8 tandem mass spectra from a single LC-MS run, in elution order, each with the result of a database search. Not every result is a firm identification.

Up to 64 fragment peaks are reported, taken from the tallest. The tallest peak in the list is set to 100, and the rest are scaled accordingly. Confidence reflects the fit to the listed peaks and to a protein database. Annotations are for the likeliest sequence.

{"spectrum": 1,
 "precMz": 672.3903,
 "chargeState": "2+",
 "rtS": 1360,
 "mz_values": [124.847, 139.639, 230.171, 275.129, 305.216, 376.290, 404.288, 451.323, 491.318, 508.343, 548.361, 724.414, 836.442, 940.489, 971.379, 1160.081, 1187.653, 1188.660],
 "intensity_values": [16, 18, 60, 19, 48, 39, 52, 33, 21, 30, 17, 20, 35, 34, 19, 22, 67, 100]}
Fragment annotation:
y_1 +K[TMTpro]: 451.323
y_2 +G: 508.343
y_4 +SE: 724.414
y_6 +SE: 940.489
b_1 +[TMTpro]-V: 404.288
b_2 +S: 491.318
b_5 +ESE: 836.442
a_1: 376.290
whole tag: 305.216
Putative IDs:
  [TMTpro]-VSESEGK[TMTpro] (prob. 85%)
Chemical formula: C45[13C]14H100N10[15N]4O20

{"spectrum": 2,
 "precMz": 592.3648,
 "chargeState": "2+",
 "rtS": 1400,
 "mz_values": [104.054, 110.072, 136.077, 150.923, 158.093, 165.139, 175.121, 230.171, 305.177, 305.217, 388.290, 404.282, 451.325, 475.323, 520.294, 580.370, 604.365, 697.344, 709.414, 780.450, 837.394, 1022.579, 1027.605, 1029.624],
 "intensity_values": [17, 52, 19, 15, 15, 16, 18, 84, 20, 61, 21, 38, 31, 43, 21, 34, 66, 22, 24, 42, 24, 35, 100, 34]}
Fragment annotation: none
Putative IDs: not identified

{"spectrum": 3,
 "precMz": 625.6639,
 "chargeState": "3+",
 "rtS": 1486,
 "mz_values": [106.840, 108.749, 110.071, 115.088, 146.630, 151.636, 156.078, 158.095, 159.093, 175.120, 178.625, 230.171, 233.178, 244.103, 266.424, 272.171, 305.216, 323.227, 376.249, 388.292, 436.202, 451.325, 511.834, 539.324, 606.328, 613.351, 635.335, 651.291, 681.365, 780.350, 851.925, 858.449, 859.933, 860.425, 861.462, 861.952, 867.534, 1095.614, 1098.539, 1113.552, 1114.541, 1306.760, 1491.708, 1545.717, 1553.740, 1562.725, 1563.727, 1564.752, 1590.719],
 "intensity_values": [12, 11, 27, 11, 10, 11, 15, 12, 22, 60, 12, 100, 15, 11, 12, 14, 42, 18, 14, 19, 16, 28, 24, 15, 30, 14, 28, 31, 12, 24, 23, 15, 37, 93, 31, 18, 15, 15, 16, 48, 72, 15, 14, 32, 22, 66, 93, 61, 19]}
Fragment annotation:
y_1 +R: 175.120
y_3 +C[Carbamidomethyl]T: 436.202
y_5 +TN: 651.291
y_6 +E: 780.350
y_8++ +GK[TMTpro]: 635.335
b_2 +[TMTpro]-WD: 606.328
y_1-NH3: 158.095
b_4-H2O++: 539.324
immonium W: 159.093
whole tag: 305.216
Putative IDs:
  [TMTpro]-WDGK[TMTpro]ETNC[Carbamidomethyl]TR (prob. 70%)

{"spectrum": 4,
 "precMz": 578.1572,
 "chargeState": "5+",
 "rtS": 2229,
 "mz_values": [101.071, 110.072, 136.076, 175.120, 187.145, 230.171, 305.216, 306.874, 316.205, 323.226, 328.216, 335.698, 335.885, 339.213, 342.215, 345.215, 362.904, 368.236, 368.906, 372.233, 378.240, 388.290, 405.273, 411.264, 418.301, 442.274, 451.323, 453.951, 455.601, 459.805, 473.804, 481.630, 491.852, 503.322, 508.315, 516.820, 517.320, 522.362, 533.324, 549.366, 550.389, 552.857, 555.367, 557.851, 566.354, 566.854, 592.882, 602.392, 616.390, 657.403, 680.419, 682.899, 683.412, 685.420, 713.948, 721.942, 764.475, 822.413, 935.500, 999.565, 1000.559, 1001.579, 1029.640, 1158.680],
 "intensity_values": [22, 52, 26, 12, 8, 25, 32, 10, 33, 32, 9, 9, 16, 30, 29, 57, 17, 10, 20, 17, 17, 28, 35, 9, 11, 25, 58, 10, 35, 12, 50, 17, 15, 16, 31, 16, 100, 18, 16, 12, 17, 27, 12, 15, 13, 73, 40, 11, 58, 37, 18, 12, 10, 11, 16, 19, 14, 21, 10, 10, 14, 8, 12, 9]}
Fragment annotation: none
Putative IDs: no confident match

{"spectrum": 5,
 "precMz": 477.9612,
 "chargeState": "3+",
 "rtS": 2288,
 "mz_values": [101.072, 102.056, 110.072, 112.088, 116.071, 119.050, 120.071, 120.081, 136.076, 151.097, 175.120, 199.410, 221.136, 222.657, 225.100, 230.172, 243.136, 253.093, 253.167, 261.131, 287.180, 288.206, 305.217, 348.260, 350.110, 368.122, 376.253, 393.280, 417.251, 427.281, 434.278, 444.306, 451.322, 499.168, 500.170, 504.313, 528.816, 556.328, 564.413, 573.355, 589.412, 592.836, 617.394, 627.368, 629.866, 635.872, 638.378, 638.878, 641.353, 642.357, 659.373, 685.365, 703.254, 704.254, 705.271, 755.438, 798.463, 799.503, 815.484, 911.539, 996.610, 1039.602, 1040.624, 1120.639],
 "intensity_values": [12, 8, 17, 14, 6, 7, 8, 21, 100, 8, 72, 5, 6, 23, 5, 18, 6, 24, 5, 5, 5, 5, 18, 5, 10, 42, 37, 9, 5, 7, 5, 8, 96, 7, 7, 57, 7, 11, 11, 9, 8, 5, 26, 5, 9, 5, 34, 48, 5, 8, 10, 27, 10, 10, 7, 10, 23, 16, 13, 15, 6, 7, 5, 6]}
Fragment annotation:
y_1 +R: 175.120
y_3 +LR: 444.306
y_3++: 222.657
y_4 +E: 573.355
y_4++: 287.180
y_6 +LE: 815.484
y_8++ +QL: 528.816
b_1 +[TMTpro]-A: 376.253
b_2 +Q: 504.313
b_3 +L: 617.394
y_3-NH3: 427.281
y_4-NH3: 556.328
y_5-NH3: 685.365
y_6-NH3: 798.463
y_7-NH3: 911.539
y_8-NH3: 1039.602
a_1: 348.260
a_3: 589.412
immonium Q: 101.072
immonium E: 102.056
immonium R-NH3: 112.088
whole tag: 305.217
Putative IDs:
  [TMTpro]-AQLLEELRR (prob. 85%)
Chemical formula: C56[13C]7H111N17[15N]2O18

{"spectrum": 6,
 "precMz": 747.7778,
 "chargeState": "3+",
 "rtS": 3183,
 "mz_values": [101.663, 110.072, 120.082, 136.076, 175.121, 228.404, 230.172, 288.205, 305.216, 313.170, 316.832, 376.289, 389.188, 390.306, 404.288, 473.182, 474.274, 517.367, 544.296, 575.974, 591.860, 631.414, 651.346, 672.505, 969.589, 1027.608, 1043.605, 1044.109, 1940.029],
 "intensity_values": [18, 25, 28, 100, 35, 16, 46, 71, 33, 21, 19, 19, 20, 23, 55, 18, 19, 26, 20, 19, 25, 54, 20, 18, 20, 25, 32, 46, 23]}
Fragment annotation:
y_1 +R: 175.121
y_2 +I: 288.205
y_5 +FSE: 651.346
y_7++ +K[TMTpro]V: 591.860
b_1 +[TMTpro]-V: 404.288
b_2 +L: 517.367
a_1: 376.289
immonium F: 120.082
whole tag: 305.216
Putative IDs:
  [TMTpro]-VLLNAEDK[TMTpro]VFSEIR (prob. 85%)
Chemical formula: C89[13C]14H171N21[15N]4O29

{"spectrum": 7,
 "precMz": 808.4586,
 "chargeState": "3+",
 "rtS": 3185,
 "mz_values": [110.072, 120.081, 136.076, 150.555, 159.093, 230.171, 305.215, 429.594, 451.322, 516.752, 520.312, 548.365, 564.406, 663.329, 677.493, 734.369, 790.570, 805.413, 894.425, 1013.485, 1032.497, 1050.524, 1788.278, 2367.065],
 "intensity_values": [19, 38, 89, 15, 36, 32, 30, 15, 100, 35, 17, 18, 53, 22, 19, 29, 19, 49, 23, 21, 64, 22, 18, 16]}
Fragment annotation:
y_1 +K[TMTpro]: 451.322
y_2 +L: 564.406
y_3 +I: 677.493
y_4 +L: 790.570
b_3 +[TMTpro]-NED: 663.329
b_4 +A: 734.369
b_5 +A: 805.413
b_8-H2O: 1032.497
a_2: 520.312
immonium Y: 136.076
whole tag: 305.215
Putative IDs:
  [TMTpro]-NEDAASASYAYSVLILK[TMTpro] (prob. 90%)
Chemical formula: C97[13C]14H177N21[15N]4O34

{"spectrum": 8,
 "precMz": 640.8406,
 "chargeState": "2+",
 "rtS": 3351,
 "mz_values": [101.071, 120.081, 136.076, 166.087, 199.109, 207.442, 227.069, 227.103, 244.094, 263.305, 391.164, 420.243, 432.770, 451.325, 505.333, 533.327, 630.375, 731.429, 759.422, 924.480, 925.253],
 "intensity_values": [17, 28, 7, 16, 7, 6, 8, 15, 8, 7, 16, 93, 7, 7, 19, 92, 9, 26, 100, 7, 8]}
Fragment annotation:
y_1 +F: 166.087
b_1 +[TMTpro]-D: 420.243
b_2 +I: 533.327
b_3 +P: 630.375
b_4 +E: 759.422
y_3-H2O: 391.164
a_2: 505.333
a_4: 731.429
internal-PE-CO: 199.109
internal-PE: 227.103
internal-QD: 244.094
immonium Q: 101.071
immonium F: 120.081
Putative IDs:
  [TMTpro]-DIPELQDF (prob. 75%)

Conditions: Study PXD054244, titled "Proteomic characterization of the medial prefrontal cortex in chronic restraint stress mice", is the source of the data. Organism: Mus musculus. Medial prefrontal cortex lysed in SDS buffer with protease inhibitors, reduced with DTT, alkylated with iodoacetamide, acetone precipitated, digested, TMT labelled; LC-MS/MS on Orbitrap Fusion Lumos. Conditions of this sample: material: medial prefrontal cortex. Protease for the digest: trypsin. Note that the instrument was Orbitrap Fusion Lumos.